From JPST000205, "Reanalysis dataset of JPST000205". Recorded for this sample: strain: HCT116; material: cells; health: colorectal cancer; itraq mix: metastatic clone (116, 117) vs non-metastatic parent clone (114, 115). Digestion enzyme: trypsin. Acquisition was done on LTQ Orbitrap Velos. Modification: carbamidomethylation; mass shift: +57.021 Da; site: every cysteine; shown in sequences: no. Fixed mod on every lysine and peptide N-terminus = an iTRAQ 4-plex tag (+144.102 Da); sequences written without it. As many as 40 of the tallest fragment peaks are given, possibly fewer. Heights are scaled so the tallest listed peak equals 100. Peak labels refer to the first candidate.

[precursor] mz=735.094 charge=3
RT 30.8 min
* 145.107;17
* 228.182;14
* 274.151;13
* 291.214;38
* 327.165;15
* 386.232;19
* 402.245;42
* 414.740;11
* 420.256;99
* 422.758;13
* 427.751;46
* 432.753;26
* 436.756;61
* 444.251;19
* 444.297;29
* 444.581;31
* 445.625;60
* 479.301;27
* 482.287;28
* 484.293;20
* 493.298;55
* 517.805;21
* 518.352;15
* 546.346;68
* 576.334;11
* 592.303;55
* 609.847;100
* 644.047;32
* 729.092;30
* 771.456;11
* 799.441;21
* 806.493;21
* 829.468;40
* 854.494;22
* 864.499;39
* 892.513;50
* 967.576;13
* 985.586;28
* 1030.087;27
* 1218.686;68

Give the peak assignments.
m/z 291.214: y1
m/z 420.256: y2
m/z 592.303: y4
m/z 864.499: y5
m/z 432.753: y5^2
m/z 482.287: y6^2
m/z 517.805: y7^2
m/z 1218.686: y9
m/z 609.847: y9^2
m/z 829.468: y13^2
m/z 644.047: y14^3
m/z 274.151: b1
m/z 546.346: b2
m/z 771.456: b4
m/z 386.232: b4^2
m/z 436.756: b5^2
m/z 985.586: b6
m/z 493.298: b6^2
m/z 806.493: b11^2
m/z 892.513: b13^2
m/z 402.245: y2-H2O
m/z 854.494: b5-H2O
m/z 427.751: b5-H2O^2
m/z 967.576: b6-H2O
m/z 484.293: b6-H2O^2
m/z 576.334: b8-H2O^2
m/z 518.352: a2
m/z 729.092: p-H2O^3
m/z 327.165: int(PQT)
m/z 145.107: cleaved tag

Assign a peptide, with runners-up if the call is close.
EKPQTLPSAVKGDEK
Estimated probability: 99%